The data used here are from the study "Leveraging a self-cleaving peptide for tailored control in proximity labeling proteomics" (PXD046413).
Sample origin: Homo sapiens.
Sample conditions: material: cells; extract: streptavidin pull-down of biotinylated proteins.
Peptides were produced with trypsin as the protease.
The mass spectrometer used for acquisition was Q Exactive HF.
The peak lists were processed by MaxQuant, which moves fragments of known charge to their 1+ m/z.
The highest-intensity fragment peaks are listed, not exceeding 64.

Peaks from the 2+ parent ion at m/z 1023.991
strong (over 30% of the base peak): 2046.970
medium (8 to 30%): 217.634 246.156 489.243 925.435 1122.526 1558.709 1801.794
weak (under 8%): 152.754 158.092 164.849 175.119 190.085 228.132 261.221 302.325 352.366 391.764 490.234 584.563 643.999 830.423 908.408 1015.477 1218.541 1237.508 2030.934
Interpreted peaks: y1 +R at 175.119; y2 +A at 246.156; y4 +QD at 489.243; y7 +LID at 830.423; y9 +YE at 1122.526; b9 at 925.435; b14 at 1558.709; b16 +QD at 1801.794; y1-NH3 at 158.092; b9-NH3 at 908.408; parent-NH3²⁺ at 1015.477
Plausible peptides: {"RAE(-18.01)DGSVIDYELIDQDAR": "10%", "RAEDGS(-18.01)VIDYELIDQDAR": "10%", "RAEDGSVID(-18.01)YELIDQDAR": "10%", "RAED(-18.01)GSVIDYELIDQDAR": "10%"}
Observed mass: 2045.967 Da